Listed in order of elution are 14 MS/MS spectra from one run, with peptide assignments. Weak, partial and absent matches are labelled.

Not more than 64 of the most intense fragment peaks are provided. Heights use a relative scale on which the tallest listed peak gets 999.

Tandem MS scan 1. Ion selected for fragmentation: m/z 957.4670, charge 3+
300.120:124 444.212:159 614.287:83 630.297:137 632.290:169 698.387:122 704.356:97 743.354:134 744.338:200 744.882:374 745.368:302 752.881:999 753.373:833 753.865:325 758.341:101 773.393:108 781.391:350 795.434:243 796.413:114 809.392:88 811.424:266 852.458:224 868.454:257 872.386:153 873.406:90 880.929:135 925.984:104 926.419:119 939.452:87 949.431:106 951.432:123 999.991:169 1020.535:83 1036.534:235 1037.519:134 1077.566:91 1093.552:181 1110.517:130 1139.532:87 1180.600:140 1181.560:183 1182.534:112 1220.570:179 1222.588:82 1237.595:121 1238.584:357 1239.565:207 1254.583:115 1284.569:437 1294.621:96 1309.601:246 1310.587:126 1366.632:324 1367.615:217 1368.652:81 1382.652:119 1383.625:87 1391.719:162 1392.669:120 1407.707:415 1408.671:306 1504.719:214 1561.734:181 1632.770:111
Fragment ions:
698.387: y_7
795.434: y_8 +P
852.458: y_9 +G
1036.534: y_11 +P(ox)A
1093.552: y_12 +G
1180.600: y_13 +S
1237.595: y_14 +G
1294.621: y_15 +G
1407.707: y_16 +P(ox)
704.356: y_16++
1504.719: y_17 +P
752.881: y_17++
1561.734: y_18 +G
781.391: y_18++
1632.770: y_19 +A
1238.584: b_14
1309.601: b_15 +A
1366.632: b_16 +G
1220.570: b_29++
1284.569: b_30++ +Q
951.432: b_11-H2O
300.120: int(P(ox)GE)
444.212: int(EKGE)
Hits:
- GAP(ox)GEKGEGGP(ox)P(ox)GVAGPP(ox)GGSGP(ox)AGPP(ox)GPQGVK (25%)
- GAP(ox)GEKGEGGP(ox)P(ox)GVAGPP(ox)GGSGPAGP(ox)P(ox)GPQGVK (10%)
- something else (65%)
The peaks do not settle the modification site.
Observed mass: 2869.379 Da

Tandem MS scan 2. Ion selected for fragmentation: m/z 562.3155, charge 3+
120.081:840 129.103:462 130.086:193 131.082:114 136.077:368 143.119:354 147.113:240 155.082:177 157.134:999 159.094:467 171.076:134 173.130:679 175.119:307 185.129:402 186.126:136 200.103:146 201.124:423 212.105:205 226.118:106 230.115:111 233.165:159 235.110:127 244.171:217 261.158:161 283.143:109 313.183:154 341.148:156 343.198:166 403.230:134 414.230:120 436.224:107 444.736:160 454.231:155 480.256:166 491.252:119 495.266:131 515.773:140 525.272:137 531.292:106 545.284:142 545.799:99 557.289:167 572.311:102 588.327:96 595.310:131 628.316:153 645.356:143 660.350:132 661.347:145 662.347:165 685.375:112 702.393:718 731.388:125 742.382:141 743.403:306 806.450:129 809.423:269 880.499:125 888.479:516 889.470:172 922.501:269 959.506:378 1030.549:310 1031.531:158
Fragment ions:
147.113: y_1 +K
261.158: y_2 +N
131.082: y_2++
403.230: y_4 +AA
645.356: y_6 +GK(cam)
702.393: y_7 +G
888.479: y_8 +W
444.736: y_8++
959.506: y_9 +A
480.256: y_9++
1030.549: y_10 +A
515.773: y_10++
572.311: y_11++ +L
185.129: b_2 +AL
313.183: b_3 +Q
129.103: y_1-H2O
130.086: y_1-NH3
685.375: y_7-NH3
436.224: y_8-NH3++
742.382: y_15-NH3++
454.231: b_5-NH3
525.272: b_6-NH3
157.134: a_2
200.103: int(QA)
212.105: int(ASA-H2O)
230.115: int(ASA)
343.198: int(ASAL)
159.094: imm W
Hits:
- ALQASALAAWGGK(cam)AANK (70%)
- something else (30%)
Observed mass: 1683.925 Da

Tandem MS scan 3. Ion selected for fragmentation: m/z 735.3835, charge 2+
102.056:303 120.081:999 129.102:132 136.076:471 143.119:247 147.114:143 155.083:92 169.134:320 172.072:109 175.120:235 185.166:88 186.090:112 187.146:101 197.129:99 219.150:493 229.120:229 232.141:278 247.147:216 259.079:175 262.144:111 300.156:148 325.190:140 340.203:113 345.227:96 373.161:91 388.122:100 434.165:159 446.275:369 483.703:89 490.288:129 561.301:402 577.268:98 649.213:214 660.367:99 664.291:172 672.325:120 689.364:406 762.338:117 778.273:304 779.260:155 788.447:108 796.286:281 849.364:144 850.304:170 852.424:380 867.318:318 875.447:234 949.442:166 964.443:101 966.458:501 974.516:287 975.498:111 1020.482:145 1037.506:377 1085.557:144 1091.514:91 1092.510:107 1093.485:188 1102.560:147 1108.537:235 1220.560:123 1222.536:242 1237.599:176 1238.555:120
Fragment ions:
147.114: y_1 +K
762.338: y_6
875.447: y_7 +L
974.516: y_8 +V
1102.560: y_9 +Q
172.072: b_2 +(cam)-GG
129.102: y_1-H2O
373.161: y_6-NH3++
1085.557: y_9-NH3
102.056: imm E
Hits:
- (cam)-GGPVQVLEDEELK (30%)
- something else (70%)
Observed mass: 1468.752 Da

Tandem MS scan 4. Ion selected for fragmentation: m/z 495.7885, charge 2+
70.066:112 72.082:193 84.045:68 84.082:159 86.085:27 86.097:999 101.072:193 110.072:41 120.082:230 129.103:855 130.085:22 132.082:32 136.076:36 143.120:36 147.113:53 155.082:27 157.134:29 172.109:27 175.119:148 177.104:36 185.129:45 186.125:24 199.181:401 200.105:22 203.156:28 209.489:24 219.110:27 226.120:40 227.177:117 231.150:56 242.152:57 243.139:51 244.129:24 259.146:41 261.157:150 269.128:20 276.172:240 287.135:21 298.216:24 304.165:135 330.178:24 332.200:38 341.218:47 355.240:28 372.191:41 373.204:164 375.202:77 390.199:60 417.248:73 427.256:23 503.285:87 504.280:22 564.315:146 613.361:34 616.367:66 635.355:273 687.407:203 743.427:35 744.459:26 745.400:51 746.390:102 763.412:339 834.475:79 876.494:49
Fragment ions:
147.113: y_1 +K
261.157: y_2 +N
390.199: y_3 +E
503.285: y_4 +L
616.367: y_5 +I
687.407: y_6 +A
834.475: y_7 +F
304.165: b_2 +(cam)-VF
375.202: b_3 +A
130.085: y_1-NH3
244.129: y_2-NH3
372.191: y_3-H2O
243.139: y_4-H2O++
129.103: a_1
276.172: a_2
157.134: int(AI-CO)
185.129: int(AI)
199.181: int(IL-CO)
227.177: int(IL)
298.216: int(AIL)
332.200: int(FAI)
427.256: int(AILE)
72.082: imm V
84.045: imm E-H2O
84.082: imm K-NH3
86.097: imm L/I
120.082: imm F
Hits:
- (cam)-VFAILENK (85%)
- something else (15%)
Observed mass: 989.562 Da

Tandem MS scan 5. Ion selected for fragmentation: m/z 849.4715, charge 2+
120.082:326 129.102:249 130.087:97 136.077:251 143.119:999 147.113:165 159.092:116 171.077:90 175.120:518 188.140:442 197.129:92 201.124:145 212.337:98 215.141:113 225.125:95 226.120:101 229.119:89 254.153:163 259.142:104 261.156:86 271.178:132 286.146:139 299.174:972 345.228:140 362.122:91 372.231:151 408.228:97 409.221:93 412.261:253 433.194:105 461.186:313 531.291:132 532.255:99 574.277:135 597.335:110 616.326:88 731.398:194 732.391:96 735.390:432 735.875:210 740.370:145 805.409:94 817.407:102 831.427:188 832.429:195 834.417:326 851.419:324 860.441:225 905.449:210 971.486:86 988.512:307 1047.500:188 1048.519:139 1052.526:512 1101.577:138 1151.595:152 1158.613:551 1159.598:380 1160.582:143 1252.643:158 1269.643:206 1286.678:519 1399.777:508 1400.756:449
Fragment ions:
175.120: y_1 +R
345.228: y_3 +GI
531.291: y_5 +GE
731.398: y_7 +SL
860.441: y_8 +E
988.512: y_9 +Q
1101.577: y_10 +L
1158.613: y_11 +G
1286.678: y_12 +Q
1399.777: y_13 +I
299.174: b_2 +(cam)-LQ
412.261: b_3 +I
597.335: b_5 +QG
971.486: y_9-NH3
1269.643: y_12-NH3
143.119: a_1
271.178: a_2
201.124: int(SL)
Hits:
- (cam)-LQIQGLQESLGEGIR (70%)
- something else (30%)
Observed mass: 1696.928 Da

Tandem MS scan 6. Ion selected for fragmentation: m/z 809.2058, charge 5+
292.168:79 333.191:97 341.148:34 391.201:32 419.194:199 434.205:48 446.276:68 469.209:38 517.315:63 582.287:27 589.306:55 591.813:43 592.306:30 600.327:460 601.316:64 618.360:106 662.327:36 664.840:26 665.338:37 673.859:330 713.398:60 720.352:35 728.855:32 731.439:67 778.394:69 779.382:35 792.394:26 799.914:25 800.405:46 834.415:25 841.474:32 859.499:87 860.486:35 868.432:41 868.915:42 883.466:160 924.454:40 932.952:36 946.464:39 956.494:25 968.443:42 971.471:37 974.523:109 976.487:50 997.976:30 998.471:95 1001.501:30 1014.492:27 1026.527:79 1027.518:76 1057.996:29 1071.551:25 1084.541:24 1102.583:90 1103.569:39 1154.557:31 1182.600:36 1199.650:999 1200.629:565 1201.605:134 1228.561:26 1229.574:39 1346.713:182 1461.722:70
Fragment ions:
713.398: y_7
841.474: y_8 +K
1071.551: y_10 +DD
664.840: y_12++ +QE
728.855: y_13++ +Q
778.394: y_14++ +V
883.466: y_16++ +PL
589.306: y_16+++
976.487: y_18++ +GE
434.205: b_3 +(cam)-VYN
662.327: b_5 +LD
1182.600: y_11-H2O
720.352: y_13-NH3++
292.168: a_2
665.338: y_12++ isotope
Hits:
- (cam)-VYNLDFNPPHVHGIDDVTGEPLVQQEDDKPEAVAAR (35%)
- something else (65%)
Observed mass: 4040.993 Da

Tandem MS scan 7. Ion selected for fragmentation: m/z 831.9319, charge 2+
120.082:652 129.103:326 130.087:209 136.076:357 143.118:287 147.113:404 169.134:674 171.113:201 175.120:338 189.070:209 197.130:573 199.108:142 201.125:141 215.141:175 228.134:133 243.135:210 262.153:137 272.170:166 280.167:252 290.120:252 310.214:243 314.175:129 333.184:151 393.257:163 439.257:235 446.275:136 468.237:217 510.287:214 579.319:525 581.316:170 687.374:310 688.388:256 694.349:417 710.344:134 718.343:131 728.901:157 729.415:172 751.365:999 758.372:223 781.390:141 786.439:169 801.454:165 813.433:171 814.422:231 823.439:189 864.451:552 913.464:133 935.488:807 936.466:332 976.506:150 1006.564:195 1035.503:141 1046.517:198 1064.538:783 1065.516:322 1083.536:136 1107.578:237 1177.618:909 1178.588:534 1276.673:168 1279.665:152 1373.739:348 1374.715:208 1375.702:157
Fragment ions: no ion series assigned
Hits: unidentified
Observed mass: 1661.849 Da

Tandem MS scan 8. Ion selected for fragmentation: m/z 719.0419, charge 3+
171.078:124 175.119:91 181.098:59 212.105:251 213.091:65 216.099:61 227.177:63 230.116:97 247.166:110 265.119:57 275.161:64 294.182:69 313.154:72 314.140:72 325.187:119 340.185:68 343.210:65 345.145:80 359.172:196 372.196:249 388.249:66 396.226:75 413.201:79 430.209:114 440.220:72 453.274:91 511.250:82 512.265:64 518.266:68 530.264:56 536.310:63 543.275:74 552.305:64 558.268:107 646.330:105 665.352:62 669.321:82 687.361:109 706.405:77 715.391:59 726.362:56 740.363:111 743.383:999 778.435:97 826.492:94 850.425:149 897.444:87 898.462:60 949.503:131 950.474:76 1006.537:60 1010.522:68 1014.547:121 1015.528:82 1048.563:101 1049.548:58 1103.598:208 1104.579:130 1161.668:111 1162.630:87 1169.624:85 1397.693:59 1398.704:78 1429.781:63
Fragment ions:
294.182: y_2 +FK
536.310: y_4 +IE
665.352: y_5 +E
778.435: y_6 +L
1006.537: y_8 +DI
1103.598: y_9 +P
552.305: y_9++
230.116: b_2 +TQ
345.145: b_3 +D
669.321: b_6 +PAK(fo)
740.363: b_7 +A
1398.704: y_12-NH3
212.105: b_2-H2O
213.091: b_2-NH3
313.154: int(PNT)
325.187: int(PAK(fo))
396.226: int(PAK(fo)A)
Hits:
- TQDPAK(fo)APNTPDILEIEFK (85%)
- something else (15%)
Observed mass: 2154.104 Da

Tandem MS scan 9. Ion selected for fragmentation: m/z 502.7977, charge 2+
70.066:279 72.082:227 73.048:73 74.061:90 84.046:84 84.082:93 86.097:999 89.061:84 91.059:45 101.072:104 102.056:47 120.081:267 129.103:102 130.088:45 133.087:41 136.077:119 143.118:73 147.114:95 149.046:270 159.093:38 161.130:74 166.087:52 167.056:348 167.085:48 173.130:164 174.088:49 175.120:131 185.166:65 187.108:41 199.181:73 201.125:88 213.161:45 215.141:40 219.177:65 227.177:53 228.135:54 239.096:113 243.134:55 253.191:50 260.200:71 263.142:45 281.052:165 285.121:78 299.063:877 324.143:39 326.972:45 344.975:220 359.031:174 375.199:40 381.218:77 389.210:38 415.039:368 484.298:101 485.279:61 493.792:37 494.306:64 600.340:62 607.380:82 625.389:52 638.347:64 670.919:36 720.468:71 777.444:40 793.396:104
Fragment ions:
147.114: y_1 +K
381.218: y_3 +SF
494.306: y_4 +L
607.380: y_5 +L
720.468: y_6 +I
285.121: b_2 +(fo)-QQ
129.103: y_1-H2O
130.088: y_1-NH3
493.792: precursor-H2O++
84.046: imm Q-NH3
84.082: imm K-NH3
86.097: imm L/I
101.072: imm Q
120.081: imm F
Hits:
- (fo)-QQILLSFK (65%)
- something else (35%)
Observed mass: 1003.581 Da

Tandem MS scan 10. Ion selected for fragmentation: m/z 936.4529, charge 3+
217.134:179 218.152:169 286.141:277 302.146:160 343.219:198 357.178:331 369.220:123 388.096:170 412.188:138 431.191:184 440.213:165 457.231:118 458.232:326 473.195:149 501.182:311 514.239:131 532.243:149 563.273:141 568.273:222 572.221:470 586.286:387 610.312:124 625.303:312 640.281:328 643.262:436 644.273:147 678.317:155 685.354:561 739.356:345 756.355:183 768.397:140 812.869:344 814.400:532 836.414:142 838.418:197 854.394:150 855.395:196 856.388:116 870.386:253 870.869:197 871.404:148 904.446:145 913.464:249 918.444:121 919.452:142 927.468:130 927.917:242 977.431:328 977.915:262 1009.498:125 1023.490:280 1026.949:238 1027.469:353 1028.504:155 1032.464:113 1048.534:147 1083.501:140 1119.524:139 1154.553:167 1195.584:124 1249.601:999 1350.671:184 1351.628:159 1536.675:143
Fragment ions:
218.152: y_2 +AK
640.281: y_5 +C(cam)FD
739.356: y_6 +V
838.418: y_7 +V
1023.490: y_9 +GQ
1249.601: y_11 +PE
625.303: y_11++
286.141: b_2 +(cam)-ID
357.178: b_3 +A
458.232: b_4 +T
586.286: b_5 +Q
685.354: b_6 +V
814.400: b_7 +E
913.464: b_8 +V
440.213: b_4-H2O
568.273: b_5-H2O
1009.498: b_9-H2O
412.188: int(PEGQ)
532.243: int(PFGET)
Hits:
- (cam)-IDATQVEVNPFGETPEGQVVC(cam)FDAK (75%)
- something else (25%)
Observed mass: 2806.337 Da

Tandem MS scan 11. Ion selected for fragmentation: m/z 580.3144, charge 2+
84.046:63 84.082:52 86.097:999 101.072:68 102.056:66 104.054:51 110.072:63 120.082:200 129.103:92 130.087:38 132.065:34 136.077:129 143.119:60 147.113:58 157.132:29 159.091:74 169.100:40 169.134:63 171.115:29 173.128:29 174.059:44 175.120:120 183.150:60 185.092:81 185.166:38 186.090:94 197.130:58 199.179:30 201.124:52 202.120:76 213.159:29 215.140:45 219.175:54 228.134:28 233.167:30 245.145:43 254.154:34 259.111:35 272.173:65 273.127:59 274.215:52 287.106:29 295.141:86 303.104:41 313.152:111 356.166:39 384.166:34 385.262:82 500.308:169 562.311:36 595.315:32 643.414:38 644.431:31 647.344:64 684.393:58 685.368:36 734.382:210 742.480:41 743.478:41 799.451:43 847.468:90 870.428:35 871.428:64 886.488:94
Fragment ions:
175.120: y_1 +R
272.173: y_2 +P
385.262: y_3 +L
647.344: y_5 +FD
734.382: y_6 +S
847.468: y_7 +I
185.092: b_2 +(fo)-VG
313.152: b_3 +Q
295.141: b_3-H2O
870.428: b_8-H2O
871.428: b_8-NH3
173.128: int(IS-CO)
201.124: int(IS)
84.046: imm Q-NH3
86.097: imm L/I
101.072: imm Q
120.082: imm F
Hits:
- (fo)-VGQISFDLPR (85%)
- something else (15%)
Observed mass: 1158.614 Da

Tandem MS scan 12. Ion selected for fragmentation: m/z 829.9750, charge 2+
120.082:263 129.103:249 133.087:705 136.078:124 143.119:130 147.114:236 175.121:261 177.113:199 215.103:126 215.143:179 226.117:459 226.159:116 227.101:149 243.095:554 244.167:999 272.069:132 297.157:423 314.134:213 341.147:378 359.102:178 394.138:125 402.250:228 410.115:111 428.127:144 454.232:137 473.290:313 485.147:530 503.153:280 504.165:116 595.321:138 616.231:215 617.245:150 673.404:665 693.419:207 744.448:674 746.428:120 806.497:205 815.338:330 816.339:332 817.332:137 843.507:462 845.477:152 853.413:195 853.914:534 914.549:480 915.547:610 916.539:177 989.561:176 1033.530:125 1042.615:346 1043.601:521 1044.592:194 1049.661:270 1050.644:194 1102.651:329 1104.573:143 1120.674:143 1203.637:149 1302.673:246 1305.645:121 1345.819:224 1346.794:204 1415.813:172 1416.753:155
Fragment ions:
147.114: y_1 +K
244.167: y_2 +P
1049.661: y_9
1120.674: y_10 +A
1345.819: y_12 +PQ
673.404: y_12++
243.095: b_2 +(fo)-DV
314.134: b_3 +A
1203.637: b_11
1302.673: b_12 +V
129.103: y_1-H2O
215.103: a_2
297.157: int(APQ)
120.082: imm F
Hits:
- (fo)-DVAPQAPVHFLVIPK (75%)
- something else (25%)
Observed mass: 1657.935 Da

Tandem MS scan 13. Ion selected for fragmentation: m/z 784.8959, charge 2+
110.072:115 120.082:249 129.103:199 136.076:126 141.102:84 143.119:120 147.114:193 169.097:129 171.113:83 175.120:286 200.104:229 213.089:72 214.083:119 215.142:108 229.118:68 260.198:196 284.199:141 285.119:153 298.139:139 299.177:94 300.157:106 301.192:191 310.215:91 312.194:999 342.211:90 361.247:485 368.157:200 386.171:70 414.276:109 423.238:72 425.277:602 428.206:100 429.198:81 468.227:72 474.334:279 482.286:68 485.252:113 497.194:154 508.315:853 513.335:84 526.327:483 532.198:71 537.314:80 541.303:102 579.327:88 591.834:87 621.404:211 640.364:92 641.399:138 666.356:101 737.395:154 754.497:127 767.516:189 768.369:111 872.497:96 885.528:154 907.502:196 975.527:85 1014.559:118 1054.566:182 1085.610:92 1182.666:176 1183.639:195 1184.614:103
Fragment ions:
175.120: y_1 +R
423.238: y_3 +FT
579.327: y_5 +GV
666.356: y_6 +S
737.395: y_7 +A
907.502: y_9 +GL
1054.566: y_10 +F
214.083: b_2 +(fo)-AN
285.119: b_3 +A
386.171: b_4 +T
368.157: b_4-H2O
497.194: b_5-H2O
120.082: imm F
Hits:
- (fo)-ANATEFGLASGVFTR (85%)
- something else (15%)
Observed mass: 1567.777 Da

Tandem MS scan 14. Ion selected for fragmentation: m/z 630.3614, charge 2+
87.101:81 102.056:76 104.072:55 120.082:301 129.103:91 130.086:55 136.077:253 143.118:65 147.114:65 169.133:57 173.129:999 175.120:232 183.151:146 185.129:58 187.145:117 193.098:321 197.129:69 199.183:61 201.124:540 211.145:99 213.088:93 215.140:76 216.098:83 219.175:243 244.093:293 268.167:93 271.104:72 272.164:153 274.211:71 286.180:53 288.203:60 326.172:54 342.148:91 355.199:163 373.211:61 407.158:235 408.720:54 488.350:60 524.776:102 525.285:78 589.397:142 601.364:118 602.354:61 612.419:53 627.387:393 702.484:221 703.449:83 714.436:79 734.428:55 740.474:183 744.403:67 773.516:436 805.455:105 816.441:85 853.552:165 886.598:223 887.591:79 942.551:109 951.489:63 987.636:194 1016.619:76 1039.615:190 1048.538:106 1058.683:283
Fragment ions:
175.120: y_1 +R
627.387: y_5
740.474: y_6 +I
853.552: y_7 +L
1016.619: y_8 +Y
244.093: b_3 +(fo)-SGA
407.158: b_4 +Y
216.098: a_3
102.056: imm E
136.077: imm Y
Hits:
- (fo)-SGAYLIPLLER (80%)
- something else (20%)
Observed mass: 1258.708 Da

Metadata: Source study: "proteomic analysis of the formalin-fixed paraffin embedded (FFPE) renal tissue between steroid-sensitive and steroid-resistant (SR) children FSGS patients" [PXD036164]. Source organism: Homo sapiens. Sample details: material: kidney biopsy, formalin-fixed paraffin-embedded; clinical group: focal segmental glomerulosclerosis (children). Proteins were proteolysed with trypsin. Tandem mass spectra were obtained on Q Exactive HF by means of HCD fragmentation.